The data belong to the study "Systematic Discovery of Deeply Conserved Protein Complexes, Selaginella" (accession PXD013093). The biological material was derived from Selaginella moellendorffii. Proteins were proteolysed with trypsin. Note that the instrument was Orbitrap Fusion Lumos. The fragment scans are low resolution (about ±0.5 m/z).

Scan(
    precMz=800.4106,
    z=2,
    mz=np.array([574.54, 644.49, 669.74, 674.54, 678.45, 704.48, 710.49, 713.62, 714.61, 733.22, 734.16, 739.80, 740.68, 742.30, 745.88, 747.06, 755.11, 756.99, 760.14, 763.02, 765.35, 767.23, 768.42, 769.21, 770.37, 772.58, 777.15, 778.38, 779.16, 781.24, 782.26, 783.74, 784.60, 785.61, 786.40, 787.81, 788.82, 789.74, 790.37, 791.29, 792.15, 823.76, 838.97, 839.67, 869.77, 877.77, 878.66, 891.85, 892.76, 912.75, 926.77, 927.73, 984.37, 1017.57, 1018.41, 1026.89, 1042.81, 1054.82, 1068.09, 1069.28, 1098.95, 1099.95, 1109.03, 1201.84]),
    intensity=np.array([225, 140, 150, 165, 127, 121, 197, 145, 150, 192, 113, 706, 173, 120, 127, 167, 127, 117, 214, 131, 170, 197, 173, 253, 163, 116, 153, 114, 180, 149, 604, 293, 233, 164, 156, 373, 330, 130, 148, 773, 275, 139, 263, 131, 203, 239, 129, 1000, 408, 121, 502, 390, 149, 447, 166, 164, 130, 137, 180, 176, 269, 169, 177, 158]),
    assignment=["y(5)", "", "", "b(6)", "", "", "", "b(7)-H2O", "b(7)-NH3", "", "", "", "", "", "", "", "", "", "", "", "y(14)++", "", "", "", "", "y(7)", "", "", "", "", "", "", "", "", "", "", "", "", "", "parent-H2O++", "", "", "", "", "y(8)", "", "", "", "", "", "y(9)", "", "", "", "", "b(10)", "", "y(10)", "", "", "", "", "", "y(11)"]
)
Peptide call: APTEFQGPVVGDINR
How sure: 0.99
Modified residues: none
Molecular formula: C70H110N20O23
Theoretical neutral mass: 1598.8053 Da
Precursor error: +0.9 ppm
Order not fixed by the main ion series: P2-E4, G11-R15